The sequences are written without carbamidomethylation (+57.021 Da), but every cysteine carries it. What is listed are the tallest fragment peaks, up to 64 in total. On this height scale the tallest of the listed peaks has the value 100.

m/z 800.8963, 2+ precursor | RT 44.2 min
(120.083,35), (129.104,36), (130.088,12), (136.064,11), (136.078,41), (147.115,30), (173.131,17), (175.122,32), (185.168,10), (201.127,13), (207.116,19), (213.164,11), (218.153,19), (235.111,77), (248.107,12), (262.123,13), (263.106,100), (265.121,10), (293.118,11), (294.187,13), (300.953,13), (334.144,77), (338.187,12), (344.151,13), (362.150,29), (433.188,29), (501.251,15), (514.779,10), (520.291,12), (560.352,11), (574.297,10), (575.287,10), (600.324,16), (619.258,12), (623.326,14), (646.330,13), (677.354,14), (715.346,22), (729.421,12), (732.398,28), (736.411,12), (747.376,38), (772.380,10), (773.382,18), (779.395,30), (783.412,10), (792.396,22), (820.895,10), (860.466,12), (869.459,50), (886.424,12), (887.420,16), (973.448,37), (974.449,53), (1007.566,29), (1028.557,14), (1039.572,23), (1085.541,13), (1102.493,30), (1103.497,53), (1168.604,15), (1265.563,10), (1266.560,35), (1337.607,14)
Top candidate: (carb)-GFNAEGIHGDLTQAK (85%) / something else (15%)
Modifications: carbamylation on the N-terminus
Molecular formula: C68H105N21O24
Monoisotopic mass: 1599.7641 Da
Precursor error: +8.7 ppm
Share of listed intensity explained: 27%
Bond coverage: 10 of 14
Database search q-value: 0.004
Fragment assignments:
imm F 120.08
y_1-H2O 129.10
y_1-NH3 130.09
y_1 147.12
y_2-NH3 201.13
y_2 218.15
b_2 248.11
b_3 362.15
b_4 433.19
y_10^2+ 520.29
y_5 560.35
b_6 619.26
y_13^2+ 677.35
y_7 732.40
parent-NH3^2+ 792.40
y_8 869.46
y_10 1039.57
y_11 1168.60

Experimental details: The peptides result from digestion with trypsin. For these measurements the instrument was Q Exactive HF-X and fragmentation was done by HCD.